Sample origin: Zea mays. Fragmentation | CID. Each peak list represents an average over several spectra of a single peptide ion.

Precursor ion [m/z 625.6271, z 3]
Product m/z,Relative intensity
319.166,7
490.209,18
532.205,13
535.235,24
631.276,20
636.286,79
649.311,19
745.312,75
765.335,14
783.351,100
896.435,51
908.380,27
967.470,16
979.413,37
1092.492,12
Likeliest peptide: GHSSYVNYAIFTTDGSR - 99%
Modified residues: none; Share of listed intensity explained: 96%; Cleavages seen: 9 of 16; Order not shown by the fragments: G1-Y5, T13-D14, G15-R17
Fragment matches: 319.166 [y3], 535.235 [y5], 636.286 [y6], 783.351 [y7], 896.435 [y8], 967.470 [y9], 532.205 [b5], 631.276 [b6], 745.312 [b7], 908.380 [b8], 979.413 [b9], 490.209 [b9^2+], 1092.492 [b10], 765.335 [y7-18]